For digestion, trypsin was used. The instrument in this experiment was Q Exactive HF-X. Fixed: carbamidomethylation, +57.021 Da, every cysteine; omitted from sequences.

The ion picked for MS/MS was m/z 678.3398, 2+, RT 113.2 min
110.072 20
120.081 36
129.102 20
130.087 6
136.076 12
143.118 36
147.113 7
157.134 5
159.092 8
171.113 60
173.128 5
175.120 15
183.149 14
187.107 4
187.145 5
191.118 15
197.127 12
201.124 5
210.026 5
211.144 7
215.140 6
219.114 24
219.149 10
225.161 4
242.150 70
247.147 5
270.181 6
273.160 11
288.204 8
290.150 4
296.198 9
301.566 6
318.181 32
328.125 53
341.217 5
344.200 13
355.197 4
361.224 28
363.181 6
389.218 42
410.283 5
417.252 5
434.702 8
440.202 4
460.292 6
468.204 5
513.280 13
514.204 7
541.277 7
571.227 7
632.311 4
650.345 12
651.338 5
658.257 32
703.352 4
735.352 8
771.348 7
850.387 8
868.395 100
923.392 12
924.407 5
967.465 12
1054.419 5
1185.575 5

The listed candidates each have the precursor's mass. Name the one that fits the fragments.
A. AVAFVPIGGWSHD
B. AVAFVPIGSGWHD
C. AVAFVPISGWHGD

Answer: C
b and y ions that find a matching peak: 9 for A, 10 for B and 12 for C.

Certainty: near certain
Labelled peaks: 110.07 = Imm-H; 120.08 = Imm-F; 143.12 = a(2); 159.09 = Imm-W; 171.11 = b(2); 173.13 = internal IS-CO; 183.15 = internal PI-CO; 191.12 = internal AF-CO; 197.13 = internal VP; 201.12 = internal IS; 211.14 = internal PI; 219.11 = internal AF; 242.15 = b(3); 318.18 = internal VAF; 328.13 = y(3); 344.20 = internal FVP; 355.20 = internal PISG; 361.22 = a(4); 389.22 = b(4); 417.25 = internal VAFV; 434.70 = y(8)++; 514.20 = y(4); 541.28 = internal PISGW; 571.23 = y(5); 658.26 = y(6); 771.35 = y(7); 850.39 = y(8)-H2O; 868.40 = y(8); 967.47 = y(9); 1185.58 = y(11)